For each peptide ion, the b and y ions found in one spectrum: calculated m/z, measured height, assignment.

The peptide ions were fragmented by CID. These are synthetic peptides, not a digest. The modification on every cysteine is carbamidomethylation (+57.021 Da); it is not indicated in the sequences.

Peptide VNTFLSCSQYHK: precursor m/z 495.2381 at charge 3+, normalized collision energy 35
147.113 (1) [y1]
214.119 (13) [b2]
284.172 (1) [y2]
288.150 (1) [y4^2+]
315.166 (4) [b3]
331.666 (1) [y5^2+]
411.682 (1) [y6^2+]
447.235 (1) [y3]
455.198 (6) [y7^2+]
462.235 (1) [b4]
511.740 (20) [y8^2+]
575.294 (1) [y4]
575.319 (1) [b5]
585.274 (26) [y9^2+]
635.798 (100) [y10^2+]
662.326 (1) [y5]
662.351 (1) [b6]
692.819 (24) [y11^2+]
822.356 (1) [y6]
822.381 (1) [b7]
909.388 (1) [y7]
909.413 (1) [b8]
1022.472 (1) [y8]
1200.535 (1) [b10]

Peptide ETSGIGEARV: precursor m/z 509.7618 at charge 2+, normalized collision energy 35
231.098 (2) [b2]
266.148 (1) [y5^2+]
274.187 (3) [y2]
318.130 (1) [b3]
322.690 (1) [y6^2+]
345.224 (13) [y3]
351.201 (1) [y7^2+]
375.151 (1) [b4]
394.717 (6) [y8^2+]
445.241 (1) [y9^2+]
451.222 (20) [b9^2+]
474.267 (7) [y4]
488.235 (11) [b5]
531.289 (100) [y5]
545.257 (1) [b6]
644.373 (3) [y6]
674.299 (1) [b7]
701.394 (4) [y7]
745.336 (1) [b8]
788.426 (8) [y8]
889.474 (1) [y9]
901.437 (1) [b9]

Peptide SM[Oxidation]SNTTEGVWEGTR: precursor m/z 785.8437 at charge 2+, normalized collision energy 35
235.075 (2) [b2]
276.167 (1) [y2]
322.107 (1) [b3]
333.188 (7) [y3]
436.150 (2) [b4]
462.231 (10) [y4]
467.225 (1) [y8^2+]
537.197 (5) [b5]
568.273 (2) [y10^2+]
625.294 (1) [y11^2+]
638.245 (3) [b6]
648.310 (46) [y5]
668.810 (2) [y12^2+]
742.328 (4) [y13^2+]
747.378 (6) [y6]
767.288 (100) [b7]
804.400 (27) [y7]
824.309 (1) [b8]
923.378 (14) [b9]
933.442 (12) [y8]
1034.490 (15) [y9]
1109.457 (3) [b10]
1135.538 (9) [y10]
1238.499 (6) [b11]
1249.581 (3) [y11]
1295.521 (1) [b12]
1336.613 (15) [y12]
1396.568 (2) [b13]

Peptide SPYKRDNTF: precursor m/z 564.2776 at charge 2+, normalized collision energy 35
166.086 (2) [y1]
185.092 (7) [b2]
267.134 (7) [y2]
316.679 (1) [b5^2+]
326.656 (1) [y5^2+]
348.155 (10) [b3]
374.193 (3) [b6^2+]
381.177 (13) [y3]
390.704 (3) [y6^2+]
431.214 (17) [b7^2+]
472.235 (100) [y7^2+]
476.250 (4) [b4]
481.738 (57) [b8^2+]
496.204 (1) [y4]
520.762 (75) [y8^2+]
632.352 (7) [b5]
652.305 (33) [y5]
747.378 (26) [b6]
780.400 (48) [y6]
861.421 (10) [b7]
943.463 (29) [y7]
962.469 (1) [b8]
1040.516 (1) [y8]

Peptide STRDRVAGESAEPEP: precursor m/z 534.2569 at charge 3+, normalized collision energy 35
173.098 (1) [b3^2+]
189.087 (1) [b2]
230.611 (1) [b4^2+]
245.113 (1) [y2]
308.662 (1) [b5^2+]
342.166 (5) [y3]
345.188 (1) [b3]
358.196 (1) [b6^2+]
393.714 (1) [b7^2+]
422.225 (1) [b8^2+]
460.215 (1) [b4]
471.209 (1) [y4]
486.746 (1) [b9^2+]
530.263 (1) [b10^2+]
542.246 (1) [y5]
565.781 (1) [b11^2+]
571.278 (1) [y11^2+]
616.316 (1) [b5]
628.791 (1) [y12^2+]
629.278 (1) [y6]
630.302 (23) [b12^2+]
678.829 (2) [b13^2+]
706.842 (1) [y13^2+]
715.385 (1) [b6]
743.350 (100) [b14^2+]
757.366 (1) [y14^2+]
758.320 (1) [y7]
786.422 (1) [b7]
815.342 (1) [y8]
843.443 (1) [b8]
886.379 (1) [y9]
972.486 (1) [b9]
1141.548 (1) [y11]

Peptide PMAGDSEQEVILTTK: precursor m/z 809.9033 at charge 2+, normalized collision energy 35
229.101 (3) [b2]
248.160 (5) [y2]
300.138 (11) [b3]
349.208 (24) [y3]
357.159 (6) [b4]
402.247 (1) [y7^2+]
462.292 (41) [y4]
466.277 (1) [y8^2+]
472.186 (44) [b5]
530.798 (1) [y9^2+]
559.218 (4) [b6]
574.314 (2) [y10^2+]
575.376 (40) [y5]
660.338 (5) [y12^2+]
674.445 (23) [y6]
688.261 (13) [b7]
695.857 (19) [y13^2+]
761.377 (13) [y14^2+]
803.487 (10) [y7]
816.319 (5) [b8]
931.546 (30) [y8]
945.362 (17) [b9]
1044.430 (36) [b10]
1060.589 (30) [y9]
1147.620 (77) [y10]
1157.514 (46) [b11]
1262.647 (16) [y11]
1270.598 (31) [b12]
1319.669 (54) [y12]
1371.646 (12) [b13]
1390.706 (100) [y13]
1472.694 (3) [b14]
1521.746 (10) [y14]